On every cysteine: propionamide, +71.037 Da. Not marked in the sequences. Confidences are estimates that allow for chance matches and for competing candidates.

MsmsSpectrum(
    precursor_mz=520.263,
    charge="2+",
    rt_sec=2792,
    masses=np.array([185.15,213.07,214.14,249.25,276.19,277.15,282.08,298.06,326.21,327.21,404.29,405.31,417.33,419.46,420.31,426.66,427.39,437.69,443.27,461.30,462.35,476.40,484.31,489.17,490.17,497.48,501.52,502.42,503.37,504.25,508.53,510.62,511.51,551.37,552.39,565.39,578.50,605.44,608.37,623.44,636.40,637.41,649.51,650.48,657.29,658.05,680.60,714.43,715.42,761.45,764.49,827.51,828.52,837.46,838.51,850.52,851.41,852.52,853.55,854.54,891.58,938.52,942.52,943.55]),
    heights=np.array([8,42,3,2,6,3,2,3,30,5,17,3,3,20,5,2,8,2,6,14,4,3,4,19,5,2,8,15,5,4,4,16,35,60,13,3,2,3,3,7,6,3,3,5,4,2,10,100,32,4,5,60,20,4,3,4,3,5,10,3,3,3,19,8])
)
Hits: no reliable match

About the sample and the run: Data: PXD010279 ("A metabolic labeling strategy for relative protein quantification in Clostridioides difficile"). Species of origin: Clostridioides difficile 630. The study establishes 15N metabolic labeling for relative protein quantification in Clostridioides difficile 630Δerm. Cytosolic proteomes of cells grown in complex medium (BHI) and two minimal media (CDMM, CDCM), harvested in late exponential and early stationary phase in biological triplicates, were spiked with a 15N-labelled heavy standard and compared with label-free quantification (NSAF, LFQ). Recorded for this sample: strain: 630Δerm; material: cells; extract: cytosolic protein fraction; medium: brain heart infusion (BHI) complex medium; time: late exponential phase; internal standard: 15N-labelled cells grown on 15N-CDCM. Enzyme: trypsin. Mass spectrometer: LTQ Orbitrap Velos. Fragmentation method: CID. Fragment m/z values are accurate only to about 0.5.